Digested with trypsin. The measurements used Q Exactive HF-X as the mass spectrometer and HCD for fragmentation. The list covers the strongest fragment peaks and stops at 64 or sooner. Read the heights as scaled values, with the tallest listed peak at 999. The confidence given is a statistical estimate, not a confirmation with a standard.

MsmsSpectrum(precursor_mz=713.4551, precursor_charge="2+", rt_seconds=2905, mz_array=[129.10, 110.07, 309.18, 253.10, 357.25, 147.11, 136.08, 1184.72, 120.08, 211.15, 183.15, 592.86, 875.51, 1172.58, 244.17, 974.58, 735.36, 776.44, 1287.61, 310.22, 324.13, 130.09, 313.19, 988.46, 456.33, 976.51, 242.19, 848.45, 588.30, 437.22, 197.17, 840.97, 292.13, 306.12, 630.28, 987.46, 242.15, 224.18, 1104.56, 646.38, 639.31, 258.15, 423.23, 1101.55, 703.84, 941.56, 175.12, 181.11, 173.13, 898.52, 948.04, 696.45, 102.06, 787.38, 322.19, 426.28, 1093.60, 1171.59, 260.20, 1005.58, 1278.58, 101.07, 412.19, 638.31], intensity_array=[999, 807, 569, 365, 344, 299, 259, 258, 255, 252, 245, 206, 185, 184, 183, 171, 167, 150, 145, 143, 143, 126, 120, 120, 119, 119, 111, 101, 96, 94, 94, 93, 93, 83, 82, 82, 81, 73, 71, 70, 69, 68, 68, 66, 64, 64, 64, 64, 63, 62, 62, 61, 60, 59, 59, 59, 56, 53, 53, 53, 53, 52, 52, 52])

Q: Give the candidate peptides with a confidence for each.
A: KLPLVVYQIQPK
Confidence: 0.98

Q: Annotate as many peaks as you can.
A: 147.11 is y1 | 244.17 is y2 | 776.44 is y6 | 875.51 is y7 | 974.58 is y8 | 1184.72 is y10 | 592.86 is y10(2+) | 242.19 is b2 | 129.10 is y1-H2O | 130.09 is y1-NH3 | 224.18 is b2-H2O | 310.22 is internal PLV | 101.07 is Q immonium | 136.08 is Y immonium
Probably mixed in: KLVLNQPIHSLGYTDVPLK (3+), giving 260.20 is y2 | 357.25 is y3 | 456.33 is y4 | 696.45 is b6 | 1005.58 is y9